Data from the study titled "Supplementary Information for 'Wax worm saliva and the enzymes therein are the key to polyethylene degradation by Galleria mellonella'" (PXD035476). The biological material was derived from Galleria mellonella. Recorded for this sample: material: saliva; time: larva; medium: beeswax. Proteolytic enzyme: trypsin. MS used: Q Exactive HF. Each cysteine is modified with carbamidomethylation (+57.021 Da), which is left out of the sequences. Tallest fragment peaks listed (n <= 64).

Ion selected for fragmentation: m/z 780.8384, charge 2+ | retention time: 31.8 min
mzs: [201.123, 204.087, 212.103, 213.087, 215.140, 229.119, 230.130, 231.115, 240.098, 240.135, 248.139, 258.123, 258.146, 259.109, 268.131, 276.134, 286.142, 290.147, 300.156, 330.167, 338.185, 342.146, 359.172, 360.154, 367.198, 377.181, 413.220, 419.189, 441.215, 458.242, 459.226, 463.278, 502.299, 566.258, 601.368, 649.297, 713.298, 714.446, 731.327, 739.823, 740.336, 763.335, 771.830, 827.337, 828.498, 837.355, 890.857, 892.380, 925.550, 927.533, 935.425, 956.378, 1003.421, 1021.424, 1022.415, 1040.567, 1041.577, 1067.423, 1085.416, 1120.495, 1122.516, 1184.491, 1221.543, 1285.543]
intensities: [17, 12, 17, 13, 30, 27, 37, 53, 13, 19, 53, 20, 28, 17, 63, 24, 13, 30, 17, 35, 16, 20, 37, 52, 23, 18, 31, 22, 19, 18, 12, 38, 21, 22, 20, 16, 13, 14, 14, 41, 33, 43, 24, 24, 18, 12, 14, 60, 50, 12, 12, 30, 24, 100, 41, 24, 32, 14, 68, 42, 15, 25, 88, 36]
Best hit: QFTVEENM(ox)FEDR
Reliability: confident, 99%
Modifications: oxidation on M8
Chemical formula: C66H97N17O25S
Calculated monoisotopic mass: 1559.6562 Da
Mass error: +3.9 ppm
Bonds covered: 9 of 11
Precursor neutral mass: 1559.662 Da
Stretches of unproven order: Q1-F2, D11-R12
Peak identities: 1021.424 y8-CH4SO, 1221.543 y10-CH4SO, 1085.416 y8, 892.380 y7-CH4SO, 248.139 a2, 360.154 b3-NH3, 763.335 y6-CH4SO, 1120.495 y9-CH4SO, 359.172 b3-H2O, 1285.543 y10, 330.167 internal-TVE, 956.378 y7, 290.147 y2, 1184.491 y9, 276.134 b2, 771.830 p-H2O^2+, 827.337 y6, 566.258 y4, 419.189 y3, 258.123 b2-H2O, 377.181 b3, 458.242 b4-H2O, 259.109 b2-NH3, 649.297 y5-CH4SO, 1067.423 y8-H2O, 713.298 y5, 459.226 b4-NH3